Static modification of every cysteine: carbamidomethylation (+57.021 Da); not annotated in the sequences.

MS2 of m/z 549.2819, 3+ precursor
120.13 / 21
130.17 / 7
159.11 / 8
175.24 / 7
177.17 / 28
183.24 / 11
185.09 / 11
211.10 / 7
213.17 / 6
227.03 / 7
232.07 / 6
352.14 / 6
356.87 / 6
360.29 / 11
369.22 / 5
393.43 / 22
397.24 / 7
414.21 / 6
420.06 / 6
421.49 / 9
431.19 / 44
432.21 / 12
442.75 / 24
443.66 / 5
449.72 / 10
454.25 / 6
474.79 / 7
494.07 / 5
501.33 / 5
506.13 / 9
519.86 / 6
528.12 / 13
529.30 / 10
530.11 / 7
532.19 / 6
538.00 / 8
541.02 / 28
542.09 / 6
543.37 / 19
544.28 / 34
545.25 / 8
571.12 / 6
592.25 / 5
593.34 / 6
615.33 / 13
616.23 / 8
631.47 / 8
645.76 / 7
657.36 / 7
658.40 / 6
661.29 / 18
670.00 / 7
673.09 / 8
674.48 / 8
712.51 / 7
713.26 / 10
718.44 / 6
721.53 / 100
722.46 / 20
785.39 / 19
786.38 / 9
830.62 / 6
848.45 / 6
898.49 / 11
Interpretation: GFPDRTEADILAQGR [firm]
PTMs: none
Molecular formula: C70H112N22O24
Error: +1.1 ppm
Intensity explained: 45%
Taxon: Methylorubrum extorquens
Fragment ions: 721.53 -> y13++ | 431.19 -> y4+ | 544.28 -> y5+ | 177.17 -> a2+ | 393.43 -> b7-H2O++ | 120.13 -> immonium F | 785.39 -> b7-H2O+ | 615.33 -> y11++ | 432.21 -> y4+ isotope | 360.29 -> y3+ | 786.38 -> b7-H2O+ isotope | 545.25 -> y5+ isotope | 673.09 -> y12++ | 674.48 -> b6+ | 175.24 -> y1+ | 232.07 -> y2+

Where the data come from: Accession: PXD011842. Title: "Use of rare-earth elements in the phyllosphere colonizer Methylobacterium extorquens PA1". This one is from Methylorubrum extorquens PA1. Enzyme: trypsin. Recorded with HCD fragmentation (instrument: Orbitrap Fusion). Fragments were measured at unit resolution, so match them within 0.5 m/z.